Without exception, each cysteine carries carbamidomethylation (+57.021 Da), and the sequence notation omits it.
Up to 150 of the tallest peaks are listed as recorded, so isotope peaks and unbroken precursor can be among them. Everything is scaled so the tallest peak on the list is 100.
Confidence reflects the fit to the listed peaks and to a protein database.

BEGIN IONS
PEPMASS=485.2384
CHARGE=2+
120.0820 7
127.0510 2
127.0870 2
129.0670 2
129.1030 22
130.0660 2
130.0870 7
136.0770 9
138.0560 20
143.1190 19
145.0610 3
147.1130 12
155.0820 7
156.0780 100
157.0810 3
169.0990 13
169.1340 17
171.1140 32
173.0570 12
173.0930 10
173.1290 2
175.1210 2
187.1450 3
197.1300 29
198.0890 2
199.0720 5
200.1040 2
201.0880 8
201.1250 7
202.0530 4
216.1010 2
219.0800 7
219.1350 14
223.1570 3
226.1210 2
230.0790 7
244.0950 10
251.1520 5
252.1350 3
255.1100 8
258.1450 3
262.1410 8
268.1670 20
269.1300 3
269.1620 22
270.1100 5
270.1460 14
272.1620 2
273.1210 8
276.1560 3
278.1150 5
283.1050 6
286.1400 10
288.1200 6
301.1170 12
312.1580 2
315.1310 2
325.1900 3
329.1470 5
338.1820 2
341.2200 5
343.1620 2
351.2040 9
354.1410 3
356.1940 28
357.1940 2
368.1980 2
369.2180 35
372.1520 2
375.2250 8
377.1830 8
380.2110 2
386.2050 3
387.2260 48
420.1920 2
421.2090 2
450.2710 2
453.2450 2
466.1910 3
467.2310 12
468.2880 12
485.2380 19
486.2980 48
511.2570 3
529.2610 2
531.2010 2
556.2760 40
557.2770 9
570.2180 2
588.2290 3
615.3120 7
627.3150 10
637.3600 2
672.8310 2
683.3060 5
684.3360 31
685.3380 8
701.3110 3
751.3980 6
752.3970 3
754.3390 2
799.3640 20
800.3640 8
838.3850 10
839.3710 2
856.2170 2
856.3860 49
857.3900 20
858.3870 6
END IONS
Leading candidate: LGDGAAESLH
Estimated confidence: 99%
Competing matches: none found
PTMs: none
Theoretical neutral mass: 968.4563 Da
Intensity explained: 52%
Backbone bonds with an ion: 8 of 9
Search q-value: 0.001
Neutral mass: 968.462 Da
Order taken from the database: A6-E7
Ions assigned: {"129.0670": "int(GA)", "143.1190": "a2", "145.0610": "int(GD-CO)", "156.0780": "y1", "157.0810": "y1 isotope", "171.1140": "b2", "173.0570": "int(GD)", "173.0930": "int(AE-CO)", "173.1290": "int(SL-CO)", "200.1040": "int(GAA)", "201.0880": "int(AE)", "201.1250": "int(SL)", "230.0790": "int(GDG)", "244.0950": "int(DGA)", "251.1520": "y2-H2O", "258.1450": "a3", "269.1620": "y2", "270.1100": "int(AES-H2O)", "286.1400": "b3", "288.1200": "int(AES)", "301.1170": "int(GDGA)", "315.1310": "int(DGAA)", "329.1470": "int(GAAE)", "338.1820": "y3-H2O", "343.1620": "b4", "356.1940": "y3", "357.1940": "y3 isotope", "467.2310": "b6-H2O", "485.2380": "precursor^2", "556.2760": "y5", "557.2770": "y5 isotope", "627.3150": "y6", "683.3060": "b8-H2O", "684.3360": "y7", "685.3380": "y7 isotope", "701.3110": "b8", "799.3640": "y8", "800.3640": "y8 isotope", "856.3860": "y9", "857.3900": "y9 isotope", "858.3870": "y9 2nd isotope"}

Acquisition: Sample origin: Arabidopsis thaliana. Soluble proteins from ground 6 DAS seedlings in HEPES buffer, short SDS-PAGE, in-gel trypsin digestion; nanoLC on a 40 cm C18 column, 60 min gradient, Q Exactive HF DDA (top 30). Sample details: strain: Col-0; genotype: wild type; material: seedlings (cotyledons); treatment: lincomycin; time: 6 days after sowing; extract: soluble protein fraction. Cleaved with trypsin.